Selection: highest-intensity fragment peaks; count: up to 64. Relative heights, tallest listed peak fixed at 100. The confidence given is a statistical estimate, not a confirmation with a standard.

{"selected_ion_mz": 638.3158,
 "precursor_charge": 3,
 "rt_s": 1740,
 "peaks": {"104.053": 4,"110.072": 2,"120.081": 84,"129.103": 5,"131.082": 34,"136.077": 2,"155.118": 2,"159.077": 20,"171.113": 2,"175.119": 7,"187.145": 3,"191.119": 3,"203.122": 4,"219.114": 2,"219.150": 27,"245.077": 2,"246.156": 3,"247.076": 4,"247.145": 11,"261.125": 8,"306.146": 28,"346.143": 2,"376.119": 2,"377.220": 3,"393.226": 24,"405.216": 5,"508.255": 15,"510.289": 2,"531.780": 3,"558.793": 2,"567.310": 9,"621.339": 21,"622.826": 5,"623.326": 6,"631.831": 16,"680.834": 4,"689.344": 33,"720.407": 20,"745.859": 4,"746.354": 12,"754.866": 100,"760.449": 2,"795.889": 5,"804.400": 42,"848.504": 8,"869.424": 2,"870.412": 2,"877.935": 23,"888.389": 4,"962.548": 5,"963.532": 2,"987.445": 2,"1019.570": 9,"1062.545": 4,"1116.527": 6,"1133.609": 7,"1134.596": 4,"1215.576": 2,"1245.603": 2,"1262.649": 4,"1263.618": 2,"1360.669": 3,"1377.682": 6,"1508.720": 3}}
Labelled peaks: 104.053 [Imm-M]; 120.081 [Imm-F]; 131.082 [a_2]; 159.077 [b_2]; 175.119 [y_1]; 191.119 [int(AF-CO)]; 219.114 [int(AF)]; 219.150 [int(FV-CO)]; 245.077 [int(DE)]; 246.156 [y_2]; 247.076 [int(MD)]; 247.145 [int(FV)]; 306.146 [b_3]; 346.143 [int(VMD)]; 376.119 [int(MDE)]; 377.220 [a_4]; 393.226 [y_3]; 405.216 [b_4]; 508.255 [y_4]; 510.289 [y_9++]; 558.793 [y_10-NH3++]; 567.310 [y_10++]; 621.339 [y_5]; 622.826 [y_11-H2O++]; 623.326 [y_11-H2O++ 13C]; 631.831 [y_11++]; 680.834 [y_12-NH3++]; 689.344 [y_12++]; 720.407 [y_6]; 745.859 [y_13-H2O++]; 746.354 [y_13-NH3++]; 754.866 [y_13++]; 795.889 [y_14-NH3++]; 804.400 [y_14++]; 848.504 [y_7]; 869.424 [y_15-NH3++]; 877.935 [y_15++]; 962.548 [y_8]; 1019.570 [y_9]; 1133.609 [y_10]; 1262.649 [y_11]; 1377.682 [y_12]; 1508.720 [y_13]
Leading candidate: SAFVMDENGNKVIDFAR, 99%
Modified residues: none | Molecular formula: C83H129N23O27S | Calculated monoisotopic mass: 1911.9149 Da | Mass error: +5.6 ppm | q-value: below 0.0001 | Source protein: Aminopeptidase domain protein (DVU_1387, Q72C97) | Species: Nitratidesulfovibrio vulgaris | Measured neutral mass: 1911.926 Da | Order not shown by the fragments: S1-A2

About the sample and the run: The study's record names Nitratidesulfovibrio vulgaris str. Hildenborough and Methanococcus maripaludis S2. The sample: material: whole cells; medium: CCMA medium, anaerobic, 37 °C; time: stationary phase. The peptides result from digestion with trypsin. Peptides were fragmented with HCD and the spectra were recorded on Orbitrap Exploris 480.